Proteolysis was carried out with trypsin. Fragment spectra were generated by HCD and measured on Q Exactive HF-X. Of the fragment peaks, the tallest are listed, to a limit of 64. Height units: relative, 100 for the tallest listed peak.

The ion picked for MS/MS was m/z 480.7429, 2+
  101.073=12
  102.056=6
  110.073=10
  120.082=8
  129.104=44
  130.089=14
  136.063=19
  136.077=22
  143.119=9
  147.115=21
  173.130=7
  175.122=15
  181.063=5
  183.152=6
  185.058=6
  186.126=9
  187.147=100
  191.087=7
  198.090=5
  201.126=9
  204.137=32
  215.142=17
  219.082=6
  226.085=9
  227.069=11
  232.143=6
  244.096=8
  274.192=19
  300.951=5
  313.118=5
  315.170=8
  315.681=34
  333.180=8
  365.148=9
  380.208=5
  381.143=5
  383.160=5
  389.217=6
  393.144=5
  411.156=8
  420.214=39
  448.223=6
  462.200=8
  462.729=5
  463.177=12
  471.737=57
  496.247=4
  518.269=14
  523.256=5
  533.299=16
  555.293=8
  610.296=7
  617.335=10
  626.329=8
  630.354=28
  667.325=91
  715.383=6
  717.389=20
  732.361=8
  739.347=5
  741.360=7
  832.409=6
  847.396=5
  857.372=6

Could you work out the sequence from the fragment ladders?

Charge 2+ and m/z 480.7429 put the neutral mass of the precursor at 959.471 Da.

The y-ion series, read from the C-terminus, with a start of 19.018 (water plus a proton):
y1 147.115: +128.097 = K
y2 204.137: +57.022 = G
y3 333.180: +129.043 = E
y4 420.214: +87.034 = S
y5 533.299: +113.085 = L/I
y6 630.354: +97.055 = P
y7 717.389: +87.035 = S
y8 832.409: +115.020 = D
Delta mass, final y ion to intact peptide (MH+): 128.07 = Q

Sequence matched: QDSPLSEGK (theoretical mass 959.456 Da). These steps cannot tell L from I.

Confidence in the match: 0.99
Annotation: a1 at 101.073, imm(E) at 102.056, y1-H2O at 129.104, y1-NH3 at 130.089, y1 at 147.115, y2-H2O at 186.126, y2 at 204.137, b2-H2O at 226.085, b2-NH3 at 227.069, b2 at 244.096, b3-H2O at 313.118, y3-H2O at 315.170, y6 2+ at 315.681, y3 at 333.180, b4-NH3 at 411.156, y4 at 420.214, p-H2O 2+ at 471.737, b5-H2O at 523.256, y5 at 533.299, b6-H2O at 610.296, y6 at 630.354, y7 at 717.389, y8 at 832.409